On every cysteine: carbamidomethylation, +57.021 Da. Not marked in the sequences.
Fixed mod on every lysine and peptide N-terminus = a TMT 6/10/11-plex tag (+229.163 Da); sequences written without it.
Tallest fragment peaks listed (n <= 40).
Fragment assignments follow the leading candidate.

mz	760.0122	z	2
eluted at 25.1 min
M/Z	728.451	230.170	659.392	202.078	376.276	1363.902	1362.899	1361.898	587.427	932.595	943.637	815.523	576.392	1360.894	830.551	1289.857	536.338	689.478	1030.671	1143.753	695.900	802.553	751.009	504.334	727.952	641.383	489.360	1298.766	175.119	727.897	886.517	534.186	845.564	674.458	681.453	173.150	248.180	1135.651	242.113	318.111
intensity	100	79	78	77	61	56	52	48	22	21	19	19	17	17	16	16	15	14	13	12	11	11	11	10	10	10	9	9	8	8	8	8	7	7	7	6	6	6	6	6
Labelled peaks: tag ion = 230.170; y1 = 376.276; b1 = 587.427; y7 = 932.595; b5 = 943.637; y3 = 576.392; b4 = 830.551; y4 = 689.478; b6 = 1030.671; b7 = 1143.753; a4 = 802.553; p-H2O++ = 751.009; y2 = 489.360; y6 = 845.564; b2 = 674.458
Ranking:
1) KSGVISIK, probability 99%
Modified residues: only the fixed ones; Error: -1.0 ppm; Explained intensity: 35%; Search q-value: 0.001; Protein match: Protein BatD (EU348_03840, A0A411DIY3)

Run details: Sampled organism(s): Chryseobacterium sp. P567. Recorded for this sample: strain: WX1; material: cells; time: 24 h; medium: doxycycline degradation medium. Enzyme used for proteolysis: trypsin. For these measurements the instrument was Orbitrap Exploris 480 and fragmentation was done by HCD.